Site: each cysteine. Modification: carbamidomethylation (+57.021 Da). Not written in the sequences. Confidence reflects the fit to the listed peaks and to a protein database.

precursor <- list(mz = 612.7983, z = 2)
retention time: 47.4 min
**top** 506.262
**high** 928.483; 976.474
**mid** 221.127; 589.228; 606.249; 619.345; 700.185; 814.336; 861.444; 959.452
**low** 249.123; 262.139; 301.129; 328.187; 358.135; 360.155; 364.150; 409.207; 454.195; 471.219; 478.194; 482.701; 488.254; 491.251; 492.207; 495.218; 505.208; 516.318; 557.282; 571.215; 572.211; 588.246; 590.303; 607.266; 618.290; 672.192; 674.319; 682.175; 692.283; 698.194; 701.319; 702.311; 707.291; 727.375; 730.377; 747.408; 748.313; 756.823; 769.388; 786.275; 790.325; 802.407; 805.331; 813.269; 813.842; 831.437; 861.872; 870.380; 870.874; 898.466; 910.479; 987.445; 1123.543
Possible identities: {"TFDNQIPFDK": "99%"}
Molecular formula: C56H81N13O18; Monoisotopic mass: 1223.5823 Da; Intensity explained: 54%; Backbone bonds with an ion: 8 of 9; Neutral mass: 1223.582 Da
Matched peaks:
a2	221.127
b2	249.123
y2	262.139
internal DNQ	358.135
internal PFD	360.155
b3	364.150
y3	409.207
internal DNQI	471.219
b4	478.194
y4-H2O	488.254
internal FDNQ	505.208
y4	506.262
b5-H2O	588.246
b5-NH3	589.228
b5	606.249
y5	619.345
b6-H2O	701.319
b6-NH3	702.311
y6-NH3	730.377
y6	747.408
y7	861.444
y8-NH3	959.452
y8	976.474
y9	1123.543

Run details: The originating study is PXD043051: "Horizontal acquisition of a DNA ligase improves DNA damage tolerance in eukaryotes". The sample was prepared from Adineta vaga. Experimental condition: material: whole animal soluble protein extract. The protein sample was treated with trypsin for digestion. Spectra were acquired on timsTOF Pro.